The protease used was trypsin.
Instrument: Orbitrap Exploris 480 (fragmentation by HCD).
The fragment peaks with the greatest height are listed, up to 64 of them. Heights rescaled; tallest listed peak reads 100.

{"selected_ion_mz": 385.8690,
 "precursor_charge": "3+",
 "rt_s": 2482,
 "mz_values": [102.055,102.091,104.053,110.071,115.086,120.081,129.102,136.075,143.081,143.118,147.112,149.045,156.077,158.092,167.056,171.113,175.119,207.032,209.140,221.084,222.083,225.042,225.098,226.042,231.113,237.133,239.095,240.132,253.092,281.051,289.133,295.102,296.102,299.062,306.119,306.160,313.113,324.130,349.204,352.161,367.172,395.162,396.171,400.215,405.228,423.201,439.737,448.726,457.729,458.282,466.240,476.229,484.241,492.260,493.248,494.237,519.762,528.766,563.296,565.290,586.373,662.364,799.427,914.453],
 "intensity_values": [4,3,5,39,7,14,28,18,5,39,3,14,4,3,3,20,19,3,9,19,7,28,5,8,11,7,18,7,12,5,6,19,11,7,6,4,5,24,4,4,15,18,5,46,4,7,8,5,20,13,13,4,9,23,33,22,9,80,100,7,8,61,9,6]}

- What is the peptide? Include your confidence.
  VAADHVASVMR (99%)

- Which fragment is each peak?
  104.05: imm(M) | 110.07: imm(H) | 115.09: internal AA-CO | 143.08: internal AA | 143.12: a2 | 158.09: y1-NH3 | 171.11: b2 | 175.12: y1 | 209.14: internal HV-CO | 225.10: internal DH-CO | 237.13: internal HV | 253.09: internal DH | 289.13: y2-NH3 | 306.16: y2 | 324.13: internal ADH | 352.16: internal DHV | 400.22: y7^2 | 405.23: y3 | 423.20: internal ADHV | 448.73: y8-H2O^2 | 457.73: y8^2 | 466.24: a5 | 476.23: b5-H2O | 484.24: y9-H2O^2 | 492.26: y4 | 493.25: y9^2 | 494.24: b5 | 519.76: y10-H2O^2 | 528.77: y10^2 | 563.30: y5 | 662.36: y6 | 799.43: y7 | 914.45: y8

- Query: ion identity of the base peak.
  The identity of the m/z 563.296 peak is y5: the last 5 residues (ASVMR), charge 1+.